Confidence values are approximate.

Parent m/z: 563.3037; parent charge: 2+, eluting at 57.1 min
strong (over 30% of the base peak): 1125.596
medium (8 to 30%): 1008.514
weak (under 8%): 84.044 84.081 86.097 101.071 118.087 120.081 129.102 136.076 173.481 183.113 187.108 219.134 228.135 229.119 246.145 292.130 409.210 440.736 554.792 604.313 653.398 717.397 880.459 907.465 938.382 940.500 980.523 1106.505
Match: KM[+15.9949]SLQLYQV
ID confidence: 99%
Molecular formula: C50H84N12O15S
Monoisotopic mass: 1124.5900 Da
Explained intensity: 87%
Backbone bonds with an ion: 4 of 8
Protein match: 5'-AMP-activated protein kinase catalytic subunit alpha-1 (PRKAA1, Q13131)
Location: 457-465
Precursor neutral mass: 1124.593 Da
Stretches of unproven order: K1-Q5
Fragment ions: {"84.04": "Imm-Q-NH3", "84.08": "Imm-K-NH3", "86.10": "Imm-L/I", "101.07": "Imm-Q", "118.09": "y(1)", "136.08": "Imm-Y", "228.14": "y(2)-H2O", "229.12": "y(2)-NH3", "246.15": "y(2)", "409.21": "y(3)", "440.74": "b(7)²⁺", "554.79": "precursor-NH3²⁺", "604.31": "b(5)", "653.40": "b(6)-CH4SO", "717.40": "b(6)", "880.46": "b(7)", "980.52": "a(8)", "1008.51": "b(8)", "1125.60": "precursor"}

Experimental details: Sample organism: Homo sapiens. Conditions of this sample: run type: fraction series; strain: SK-N-MC expressing HLA-A*02:01; material: cells; health: Ewing sarcoma; treatment: untreated; extract: HLA class I peptides (bb7.2 immunoprecipitation); fraction: 4. The workflow contained no protease digestion step. Acquisition instrument: Orbitrap Fusion.